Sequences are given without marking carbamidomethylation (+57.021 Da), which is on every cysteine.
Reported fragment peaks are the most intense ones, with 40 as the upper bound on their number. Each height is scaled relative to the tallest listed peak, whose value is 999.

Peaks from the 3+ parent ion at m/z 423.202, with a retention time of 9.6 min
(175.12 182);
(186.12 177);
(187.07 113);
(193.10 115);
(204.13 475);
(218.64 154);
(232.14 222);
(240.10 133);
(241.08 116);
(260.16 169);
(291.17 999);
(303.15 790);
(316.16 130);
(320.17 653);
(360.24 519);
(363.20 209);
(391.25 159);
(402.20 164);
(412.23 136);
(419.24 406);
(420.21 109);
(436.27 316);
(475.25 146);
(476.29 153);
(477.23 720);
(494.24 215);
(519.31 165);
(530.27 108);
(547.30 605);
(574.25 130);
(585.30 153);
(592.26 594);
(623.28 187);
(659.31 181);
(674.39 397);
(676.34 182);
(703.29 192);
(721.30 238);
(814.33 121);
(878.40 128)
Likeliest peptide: YRVQEDGESGK
Conf.: confident
Mods: none | Explained intensity: 65% | Bond coverage: 8 of 10 | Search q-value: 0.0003 | Measured neutral mass: 1266.584 Da
Peak assignments: 186.12 y2-18, 187.07 internal-GE, 204.13 y2, 291.17 y3, 303.15 b2-17, 320.17 b2, 391.25 a3, 402.20 y4-18, 419.24 b3, 420.21 y4, 477.23 y5, 519.31 a4, 530.27 b4-17, 547.30 b4, 574.25 y6-18, 592.26 y6, 659.31 b5-17, 676.34 b5, 703.29 y7-18, 721.30 y7

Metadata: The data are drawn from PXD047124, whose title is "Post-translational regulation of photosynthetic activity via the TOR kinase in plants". Source organism: Nicotiana benthamiana. The study asks how TOR kinase regulates the chloroplast ppGpp synthase RSH3. Proteomic runs in Nicotiana benthamiana leaves test proximity labelling of proteins by TurboID-LST8 against a TurboID-YFP control (with or without co-expressed RSH3-GFP, 30 min or 2 h biotin). They also map phosphosites on immunoprecipitated RSH3 N-terminal region-GFP after TOR inhibition with AZD-8055 or a mock control. Cleavage enzyme: trypsin. Which instrument and fragmentation? Q Exactive and HCD.